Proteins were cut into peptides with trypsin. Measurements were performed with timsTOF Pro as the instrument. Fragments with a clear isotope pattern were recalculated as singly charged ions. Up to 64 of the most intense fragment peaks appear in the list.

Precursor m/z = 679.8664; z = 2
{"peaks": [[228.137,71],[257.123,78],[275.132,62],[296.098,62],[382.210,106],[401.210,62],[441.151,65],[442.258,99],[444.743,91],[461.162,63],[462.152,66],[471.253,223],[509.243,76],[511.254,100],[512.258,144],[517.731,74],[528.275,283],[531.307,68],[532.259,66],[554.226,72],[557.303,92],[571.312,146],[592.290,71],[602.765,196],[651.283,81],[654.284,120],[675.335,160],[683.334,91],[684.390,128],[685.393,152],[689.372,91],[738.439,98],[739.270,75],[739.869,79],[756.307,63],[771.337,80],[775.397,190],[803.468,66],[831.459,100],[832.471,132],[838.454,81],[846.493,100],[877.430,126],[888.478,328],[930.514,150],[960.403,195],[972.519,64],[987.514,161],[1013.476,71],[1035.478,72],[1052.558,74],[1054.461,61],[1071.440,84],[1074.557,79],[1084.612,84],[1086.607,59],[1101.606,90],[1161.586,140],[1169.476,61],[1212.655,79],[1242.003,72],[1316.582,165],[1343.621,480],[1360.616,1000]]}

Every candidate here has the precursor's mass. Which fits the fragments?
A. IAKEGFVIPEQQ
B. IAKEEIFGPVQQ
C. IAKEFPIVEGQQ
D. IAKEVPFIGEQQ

Chosen: B (IAKEEIFGPVQQ). How many b and y ions does each candidate match? 4 for A, 12 for B, 4 for C and 4 for D.

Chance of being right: 0.99
Ion assignments: 257.123 [y2-H2O] | 275.132 [y2] | 442.258 [b4] | 444.743 [b8²⁺] | 471.253 [y4] | 511.254 [y5-NH3] | 528.275 [y5] | 571.312 [b5] | 675.335 [y6] | 684.390 [b6] | 831.459 [b7] | 888.478 [b8] | 1084.612 [b10] | 1212.655 [b11]